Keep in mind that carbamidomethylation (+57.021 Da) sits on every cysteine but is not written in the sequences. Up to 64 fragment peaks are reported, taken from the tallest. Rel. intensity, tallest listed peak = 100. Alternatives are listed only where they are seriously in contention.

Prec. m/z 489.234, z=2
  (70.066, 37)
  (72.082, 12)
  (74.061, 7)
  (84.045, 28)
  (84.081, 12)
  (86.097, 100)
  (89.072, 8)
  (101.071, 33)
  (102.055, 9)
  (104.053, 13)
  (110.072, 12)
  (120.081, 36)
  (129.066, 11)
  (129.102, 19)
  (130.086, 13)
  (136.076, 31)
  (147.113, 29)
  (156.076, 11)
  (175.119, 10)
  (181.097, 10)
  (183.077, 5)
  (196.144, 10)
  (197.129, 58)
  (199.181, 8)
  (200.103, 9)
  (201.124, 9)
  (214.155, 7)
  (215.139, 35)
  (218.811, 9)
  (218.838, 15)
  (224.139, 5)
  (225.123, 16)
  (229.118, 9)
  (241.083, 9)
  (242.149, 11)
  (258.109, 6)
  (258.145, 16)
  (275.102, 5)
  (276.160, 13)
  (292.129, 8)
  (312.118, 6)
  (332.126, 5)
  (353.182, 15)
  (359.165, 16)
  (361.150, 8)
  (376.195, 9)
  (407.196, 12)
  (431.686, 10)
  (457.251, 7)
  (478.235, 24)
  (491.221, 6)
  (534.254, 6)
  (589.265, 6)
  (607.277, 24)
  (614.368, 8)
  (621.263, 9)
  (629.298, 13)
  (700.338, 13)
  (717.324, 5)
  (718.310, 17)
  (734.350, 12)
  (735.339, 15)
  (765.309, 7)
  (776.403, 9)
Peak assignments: y1 at 147.113 | y2 at 276.160 | y3 at 407.196 | y4 at 478.235 | y5 at 607.277 | y6 at 735.339 | y1-H2O at 129.102 | y1-NH3 at 130.086 | y2-H2O at 258.145 | y5-H2O at 589.265 | y6-H2O at 717.324 | y6-NH3 at 718.310 | y6-H2O^2 at 359.165 | b2-H2O at 225.123 | b3-H2O at 353.182 | a1 at 102.055 | a2 at 215.139 | internal EAM at 332.126 | imm E-H2O at 84.045 | imm K-NH3 at 84.081 | imm L/I at 86.097 | imm Q at 101.071 | imm M at 104.053
Peptide matches:
- ELQEAMEK, confident
Modifications: none
Formula: C40H68N10O16S
Monoisotopic mass: 976.4535 Da
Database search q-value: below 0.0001
Measured neutral mass: 976.453 Da

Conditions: Sampled organism(s): Drosophila melanogaster. Recorded for this sample: material: flight muscle. Digestion enzyme: trypsin. Which instrument and fragmentation? Q Exactive HF and HCD.